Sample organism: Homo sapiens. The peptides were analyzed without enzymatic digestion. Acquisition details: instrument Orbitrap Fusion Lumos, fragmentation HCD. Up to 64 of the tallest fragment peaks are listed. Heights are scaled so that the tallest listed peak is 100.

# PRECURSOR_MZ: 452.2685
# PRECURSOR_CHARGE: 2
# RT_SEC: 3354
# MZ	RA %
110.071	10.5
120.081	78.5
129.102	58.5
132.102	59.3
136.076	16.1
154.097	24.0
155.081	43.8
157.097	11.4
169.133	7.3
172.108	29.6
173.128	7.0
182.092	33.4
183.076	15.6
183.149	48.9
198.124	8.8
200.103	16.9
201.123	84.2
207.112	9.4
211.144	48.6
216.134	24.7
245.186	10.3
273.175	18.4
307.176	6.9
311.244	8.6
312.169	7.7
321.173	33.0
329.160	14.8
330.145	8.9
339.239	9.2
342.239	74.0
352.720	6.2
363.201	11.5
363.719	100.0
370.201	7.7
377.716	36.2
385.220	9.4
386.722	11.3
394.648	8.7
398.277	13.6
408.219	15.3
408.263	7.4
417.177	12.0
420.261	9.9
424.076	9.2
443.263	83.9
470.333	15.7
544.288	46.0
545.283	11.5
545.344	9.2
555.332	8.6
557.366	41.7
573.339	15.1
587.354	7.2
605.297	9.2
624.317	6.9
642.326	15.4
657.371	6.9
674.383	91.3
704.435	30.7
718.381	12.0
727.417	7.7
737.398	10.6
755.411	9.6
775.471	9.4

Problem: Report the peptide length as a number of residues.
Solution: Peptide length = 8 residues.

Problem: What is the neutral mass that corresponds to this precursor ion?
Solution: By the relation M = (m/z − 1.00728) × 2, M is 902.522 Da.

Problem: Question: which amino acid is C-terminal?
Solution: Leucine or isoleucine, symbol L/I.

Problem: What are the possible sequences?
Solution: QAFSKPIL [very strong]

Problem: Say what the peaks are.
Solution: y1 at 132.102, y2 at 245.186, y3 at 342.239, y4 at 470.333, y5 at 557.366, y6 at 704.435, y6^2 at 352.720, y7 at 775.471, b2 at 200.103, b7^2 at 386.722, b2-H2O at 182.092, b2-NH3 at 183.076, b3-H2O at 329.160, b3-NH3 at 330.145, b4-NH3 at 417.177, b5-H2O at 544.288, b6-NH3 at 642.326, b6-H2O^2 at 321.173, b7-NH3 at 755.411, b7-H2O^2 at 377.716, a2 at 172.108, precursor-H2O^2 at 443.263, PI-CO internal at 183.149, SK-H2O internal at 198.124, PI internal at 211.144, SK internal at 216.134, KPI internal at 339.239, FSK internal at 363.201, immonium F at 120.081

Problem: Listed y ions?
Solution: y1, y2, y3, y4, y5, y6 and y7.